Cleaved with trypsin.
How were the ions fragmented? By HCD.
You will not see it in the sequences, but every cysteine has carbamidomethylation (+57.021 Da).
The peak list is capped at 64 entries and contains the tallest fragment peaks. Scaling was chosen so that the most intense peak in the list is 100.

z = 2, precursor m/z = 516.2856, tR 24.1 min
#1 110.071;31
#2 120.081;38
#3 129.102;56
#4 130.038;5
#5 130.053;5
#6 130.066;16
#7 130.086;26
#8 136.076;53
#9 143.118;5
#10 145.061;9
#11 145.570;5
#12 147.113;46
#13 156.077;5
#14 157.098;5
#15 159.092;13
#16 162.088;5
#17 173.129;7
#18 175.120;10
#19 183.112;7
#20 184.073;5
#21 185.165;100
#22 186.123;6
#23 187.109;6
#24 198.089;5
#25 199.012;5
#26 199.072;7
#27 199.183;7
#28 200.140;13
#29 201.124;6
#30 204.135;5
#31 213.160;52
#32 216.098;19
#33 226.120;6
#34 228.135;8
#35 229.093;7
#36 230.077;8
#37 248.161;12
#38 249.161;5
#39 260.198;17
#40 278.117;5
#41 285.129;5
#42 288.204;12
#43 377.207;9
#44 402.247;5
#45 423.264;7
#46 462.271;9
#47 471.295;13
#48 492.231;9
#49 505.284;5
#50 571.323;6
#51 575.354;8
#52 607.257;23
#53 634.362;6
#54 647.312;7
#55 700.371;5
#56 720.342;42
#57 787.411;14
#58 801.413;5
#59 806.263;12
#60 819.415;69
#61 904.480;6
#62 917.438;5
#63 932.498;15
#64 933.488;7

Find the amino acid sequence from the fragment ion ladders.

For precursor m/z 516.2856 and charge 2+: neutral mass 1030.557 Da.

The y series is read from the C-terminus and starts from water plus a proton (19.018):
y1 147.113: +128.095 = K
y2 248.161: +101.048 = T
y3 377.207: +129.046 = E
y4 492.231: +115.024 = D
y5 607.257: +115.026 = D
y6 720.342: +113.085 = L/I
y7 819.415: +99.073 = V
y8 932.498: +113.083 = L/I
How far from the last y ion to MH+? 99.07 = V

Sequence matched: VLVLDDETK (theoretical mass 1030.555 Da). The mass differences alone cannot distinguish L from I.

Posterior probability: 99%
Assignments: 185.17: a2 | 819.42: y7 | 129.10: y1-H2O | 213.16: b2 | 147.11: y1 | 720.34: y6 | 130.09: y1-NH3 | 607.26: y5 | 932.50: y8 | 248.16: y2 | 377.21: y3 | 492.23: y4